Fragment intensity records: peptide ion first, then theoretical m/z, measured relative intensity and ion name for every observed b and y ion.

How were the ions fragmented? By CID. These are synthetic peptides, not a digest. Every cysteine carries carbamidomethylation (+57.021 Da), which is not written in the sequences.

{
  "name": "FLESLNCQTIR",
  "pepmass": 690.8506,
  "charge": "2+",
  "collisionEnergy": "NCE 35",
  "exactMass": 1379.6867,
  "m_z": [261.160, 288.203, 339.174, 389.251, 390.202, 396.195, 452.737, 477.234, 496.253, 517.309, 560.774, 590.318, 617.316, 677.340, 704.361, 791.383, 864.392, 904.467, 991.499, 992.451, 1093.498, 1120.542, 1206.582, 1233.626],
  "rel_int": [19, 8, 1, 19, 16, 2, 2, 7, 2, 17, 26, 15, 9, 31, 4, 100, 4, 24, 71, 21, 4, 46, 8, 1],
  "label": ["b2", "y2", "y5^2", "y3", "b3", "y6^2", "y7^2", "b4", "y8^2", "y4", "y9^2", "b5", "y10^2", "y5", "b6", "y6", "b7", "y7", "y8", "b8", "b9", "y9", "b10", "y10"]
}

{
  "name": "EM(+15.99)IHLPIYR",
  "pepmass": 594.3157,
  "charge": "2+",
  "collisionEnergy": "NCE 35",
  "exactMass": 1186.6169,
  "m_z": [175.119, 277.085, 331.205, 338.182, 369.186, 390.169, 399.735, 451.266, 456.277, 507.260, 527.228, 529.794, 548.319, 640.312, 661.403, 737.365, 798.462, 850.449, 911.546, 1013.512, 1058.582],
  "rel_int": [2, 6, 1, 4, 1, 5, 13, 2, 11, 1, 12, 12, 100, 22, 32, 1, 29, 2, 9, 2, 1],
  "label": ["y1", "b2", "y5^2", "y2", "b6^2", "b3", "y6^2", "y3", "y7^2", "b8^2", "b4", "y8^2", "y4", "b5", "y5", "b6", "y6", "b7", "y7", "b8", "y8"]
}

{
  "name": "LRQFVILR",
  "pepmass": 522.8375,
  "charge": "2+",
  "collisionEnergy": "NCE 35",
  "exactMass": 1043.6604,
  "m_z": [175.119, 250.681, 270.192, 273.163, 288.203, 322.698, 324.216, 379.240, 388.245, 398.251, 401.287, 435.782, 466.295, 500.355, 545.319, 644.388, 647.424, 757.472, 775.482, 870.556, 931.584],
  "rel_int": [36, 1, 20, 1, 11, 1, 1, 11, 1, 5, 20, 2, 10, 26, 5, 33, 36, 74, 100, 84, 1],
  "label": ["y1", "y4^2", "b2", "b4^2", "y2", "b5^2", "y5^2", "b6^2", "y6^2", "b3", "y3", "b7^2", "y7^2", "y4", "b4", "b5", "y5", "b6", "y6", "b7", "y7"]
}

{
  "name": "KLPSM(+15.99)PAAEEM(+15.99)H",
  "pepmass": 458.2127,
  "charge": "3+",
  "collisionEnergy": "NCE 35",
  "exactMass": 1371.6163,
  "m_z": [156.077, 170.123, 213.639, 216.581, 242.186, 281.102, 287.157, 303.112, 316.621, 335.683, 339.239, 352.139, 371.202, 400.666, 406.720, 426.271, 432.155, 471.242, 474.184, 517.700, 535.763, 561.197, 566.226, 573.307, 609.281, 622.768, 632.234, 670.359, 703.272, 741.396, 800.324, 812.433, 941.476, 947.360],
  "rel_int": [1, 1, 1, 1, 4, 2, 10, 2, 7, 26, 6, 1, 100, 79, 42, 4, 8, 5, 2, 1, 3, 30, 12, 42, 1, 4, 96, 1, 3, 4, 28, 1, 1, 1],
  "label": ["y1", "b3^2", "b4^2", "y3^2", "b2", "y4^2", "b5^2", "y2", "y5^2", "b6^2", "b3", "y6^2", "b7^2", "y7^2", "b8^2", "b4", "y3", "b9^2", "y8^2", "y9^2", "b10^2", "y4", "y10^2", "b5", "b11^2", "y11^2", "y5", "b6", "y6", "b7", "y7", "b8", "b9", "y8"]
}

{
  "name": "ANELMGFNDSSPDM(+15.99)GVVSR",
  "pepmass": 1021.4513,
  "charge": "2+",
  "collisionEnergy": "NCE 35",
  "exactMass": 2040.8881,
  "m_z": [315.130, 361.219, 428.214, 460.288, 482.232, 517.309, 525.748, 559.254, 583.261, 616.276, 640.283, 664.345, 713.817, 742.328, 763.344, 779.372, 807.848, 864.390, 876.424, 877.387, 928.911, 963.456, 985.933, 992.414, 1050.488, 1079.446, 1165.515, 1166.478, 1263.531, 1279.558, 1378.558, 1426.627, 1483.648, 1525.593, 1614.689, 1681.683, 1727.773, 1780.752, 1867.784],
  "rel_int": [2, 16, 7, 2, 1, 11, 1, 11, 2, 3, 1, 14, 1, 2, 14, 7, 14, 20, 100, 36, 10, 43, 7, 19, 30, 9, 27, 35, 4, 54, 6, 15, 63, 4, 18, 13, 2, 12, 3],
  "label": ["b3", "y3", "b4", "y4", "y9^2", "y5", "y10^2", "b5", "y11^2", "b6", "y12^2", "y6", "y13^2", "y14^2", "b7", "y7", "y15^2", "y16^2", "y8", "b8", "y17^2", "y9", "y18^2", "b9", "y10", "b10", "y11", "b11", "b12", "y12", "b13", "y13", "y14", "b14", "y15", "b16", "y16", "b17", "b18"]
}

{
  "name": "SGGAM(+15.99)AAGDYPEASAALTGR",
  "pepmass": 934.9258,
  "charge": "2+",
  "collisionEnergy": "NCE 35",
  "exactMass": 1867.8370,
  "m_z": [273.119, 333.188, 420.155, 446.272, 491.192, 517.309, 562.229, 568.291, 588.346, 619.250, 654.315, 675.378, 725.352, 734.277, 746.416, 798.870, 834.388, 875.458, 891.410, 897.341, 972.511, 994.393, 1123.436, 1135.574, 1194.473, 1250.601, 1281.505, 1307.623, 1352.542, 1378.660, 1423.579, 1449.697, 1536.663, 1596.732, 1637.711, 1667.769, 1694.733, 1724.791, 1781.812],
  "rel_int": [1, 7, 2, 9, 4, 10, 8, 1, 8, 2, 1, 15, 3, 16, 10, 11, 4, 3, 2, 25, 100, 1, 3, 40, 5, 14, 3, 59, 3, 24, 4, 11, 6, 1, 3, 1, 1, 1, 1],
  "label": ["b4", "y3", "b5", "y4", "b6", "y5", "b7", "y11^2", "y6", "b8", "y13^2", "y7", "y15^2", "b9", "y8", "y16^2", "y17^2", "y9", "y19^2", "b10", "y10", "b11", "b12", "y11", "b13", "y12", "b14", "y13", "b15", "y14", "b16", "y15", "b17", "y16", "b18", "y17", "b19", "y18", "y19"]
}

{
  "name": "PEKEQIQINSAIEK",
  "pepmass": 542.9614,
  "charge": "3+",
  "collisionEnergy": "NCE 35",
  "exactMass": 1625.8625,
  "m_z": [195.123, 227.103, 230.642, 242.624, 274.158, 276.155, 306.653, 355.198, 363.195, 387.721, 389.239, 427.224, 451.751, 460.277, 484.240, 508.293, 547.309, 572.322, 584.304, 612.299, 619.822, 636.843, 661.352, 676.364, 700.891, 725.383, 740.886, 765.412, 774.436, 853.441, 902.494, 966.525, 1015.578, 1080.568, 1143.637, 1167.600, 1238.638, 1272.679, 1351.722],
  "rel_int": [1, 10, 1, 8, 1, 10, 3, 11, 22, 7, 8, 24, 7, 10, 30, 9, 13, 1, 4, 19, 8, 1, 94, 4, 34, 25, 13, 46, 100, 15, 34, 4, 2, 1, 1, 1, 1, 1, 1],
  "label": ["y3^2", "b2", "y4^2", "b4^2", "y5^2", "y2", "b5^2", "b3", "b6^2", "y7^2", "y3", "b7^2", "y8^2", "y4", "b4", "y9^2", "y5", "y10^2", "b10^2", "b5", "b11^2", "y11^2", "y6", "b12^2", "y12^2", "b6", "b13^2", "y13^2", "y7", "b7", "y8", "b8", "y9", "b9", "y10", "b10", "b11", "y11", "b12"]
}

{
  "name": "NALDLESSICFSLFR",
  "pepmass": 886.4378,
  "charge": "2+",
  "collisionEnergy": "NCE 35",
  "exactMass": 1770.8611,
  "m_z": [299.171, 322.187, 414.198, 435.271, 515.263, 522.303, 527.282, 623.300, 656.325, 669.372, 679.842, 737.356, 743.357, 793.898, 829.403, 829.416, 830.389, 942.487, 943.473, 1029.519, 1103.504, 1116.551, 1245.593, 1250.572, 1337.604, 1358.677, 1450.688, 1473.704, 1586.788, 1597.757],
  "rel_int": [6, 12, 13, 18, 1, 41, 9, 1, 23, 32, 3, 2, 14, 21, 100, 100, 31, 39, 24, 46, 13, 93, 49, 15, 13, 18, 6, 29, 3, 9],
  "label": ["b3", "y2", "b4", "y3", "y8^2", "y4", "b5", "y10^2", "b6", "y5", "y11^2", "y12^2", "b7", "y13^2", "y6", "y14^2", "b8", "y7", "b9", "y8", "b10", "y9", "y10", "b11", "b12", "y11", "b13", "y12", "y13", "b14"]
}

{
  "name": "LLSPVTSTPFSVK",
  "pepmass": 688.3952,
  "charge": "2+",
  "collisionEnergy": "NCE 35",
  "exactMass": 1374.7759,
  "m_z": [227.175, 246.181, 314.207, 333.213, 339.695, 383.211, 411.260, 433.735, 480.282, 483.269, 510.329, 531.795, 575.311, 577.334, 611.376, 631.853, 678.382, 698.408, 765.414, 799.456, 866.462, 896.509, 965.530, 1043.577, 1062.583, 1130.609, 1149.615, 1229.678, 1262.699],
  "rel_int": [6, 1, 12, 1, 1, 1, 1, 1, 1, 1, 3, 68, 100, 10, 3, 2, 6, 1, 14, 3, 29, 1, 5, 1, 49, 1, 35, 3, 1],
  "label": ["b2", "y2", "b3", "y3", "y6^2", "y7^2", "b4", "y8^2", "y4", "y9^2", "b5", "y10^2", "y11^2", "y5", "b6", "y12^2", "y6", "b7", "y7", "b8", "y8", "b9", "y9", "b10", "y10", "b11", "y11", "b12", "y12"]
}

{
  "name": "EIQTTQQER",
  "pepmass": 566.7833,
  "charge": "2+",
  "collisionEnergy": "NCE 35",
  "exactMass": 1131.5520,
  "m_z": [175.119, 243.134, 280.643, 304.162, 331.167, 371.193, 381.691, 432.220, 445.720, 472.240, 502.262, 560.279, 573.288, 661.326, 701.346, 762.374, 829.405, 890.433, 958.448],
  "rel_int": [10, 8, 1, 30, 4, 18, 1, 64, 89, 11, 3, 68, 2, 67, 7, 100, 4, 25, 4],
  "label": ["y1", "b2", "y4^2", "y2", "y5^2", "b3", "y6^2", "y3", "y7^2", "b4", "y8^2", "y4", "b5", "y5", "b6", "y6", "b7", "y7", "b8"]
}

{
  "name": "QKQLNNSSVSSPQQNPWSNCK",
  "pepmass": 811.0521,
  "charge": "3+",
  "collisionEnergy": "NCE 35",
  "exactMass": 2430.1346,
  "m_z": [257.161, 306.677, 307.143, 385.219, 396.179, 407.214, 421.186, 453.200, 498.303, 500.265, 508.218, 517.230, 543.781, 581.259, 587.297, 612.346, 629.785, 673.301, 694.298, 699.852, 716.817, 726.389, 763.882, 766.352, 791.350, 853.384, 869.429, 900.453, 905.393, 910.405, 962.469, 967.427, 999.522, 1005.985, 1023.969, 1033.452, 1063.006, 1086.554, 1087.998, 1143.022, 1152.045, 1161.511, 1173.586, 1258.563, 1270.639, 1345.595, 1398.697, 1432.627, 1526.756, 1531.696, 1618.728, 1640.799],
  "rel_int": [2, 1, 9, 2, 9, 2, 12, 5, 8, 7, 29, 6, 5, 4, 11, 7, 100, 60, 10, 13, 29, 12, 16, 28, 99, 9, 4, 8, 61, 7, 15, 12, 25, 11, 5, 24, 10, 22, 11, 5, 2, 6, 38, 43, 1, 10, 4, 11, 1, 1, 1, 1],
  "label": ["b2", "b5^2", "y2", "b3", "y6^2", "b7^2", "y3", "y7^2", "b4", "b9^2", "y4", "y8^2", "b10^2", "y9^2", "b11^2", "b5", "y10^2", "y11^2", "y5", "b13^2", "y12^2", "b6", "b14^2", "y13^2", "y6", "y15^2", "b16^2", "b8", "y7", "y16^2", "b17^2", "y17^2", "b9", "b18^2", "y18^2", "y8", "b19^2", "b10", "y19^2", "b20^2", "y20^2", "y9", "b11", "y10", "b12", "y11", "b13", "y12", "b14", "y13", "y14", "b15"]
}

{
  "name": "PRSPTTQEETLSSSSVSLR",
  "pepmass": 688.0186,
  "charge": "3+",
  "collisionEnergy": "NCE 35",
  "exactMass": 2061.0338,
  "m_z": [254.161, 270.150, 281.171, 288.203, 341.193, 368.203, 375.235, 384.704, 438.246, 449.225, 468.261, 474.303, 513.746, 518.785, 539.294, 561.336, 564.270, 583.307, 620.812, 640.341, 648.367, 664.328, 707.844, 711.857, 735.400, 751.360, 762.381, 768.400, 794.876, 822.432, 844.410, 861.431, 887.926, 897.442, 904.947, 935.516, 944.468, 982.998, 1026.485, 1036.563, 1127.533, 1165.606, 1240.617, 1294.649, 1327.649, 1414.681, 1774.845],
  "rel_int": [3, 2, 1, 8, 5, 1, 19, 4, 6, 6, 7, 17, 23, 10, 10, 42, 32, 16, 79, 20, 81, 75, 24, 4, 48, 37, 8, 13, 15, 100, 44, 7, 20, 12, 7, 21, 14, 7, 10, 11, 5, 5, 3, 1, 1, 1, 1],
  "label": ["b2", "b5^2", "y5^2", "y2", "b3", "y7^2", "y3", "b7^2", "b4", "b8^2", "y9^2", "y4", "b9^2", "y10^2", "b5", "y5", "b10^2", "y11^2", "b11^2", "b6", "y6", "b12^2", "b13^2", "y13^2", "y7", "b14^2", "y14^2", "b7", "b15^2", "y8", "b16^2", "y16^2", "b17^2", "b8", "y17^2", "y9", "b18^2", "y18^2", "b9", "y10", "b10", "y11", "b11", "y12", "b12", "b13", "b17"]
}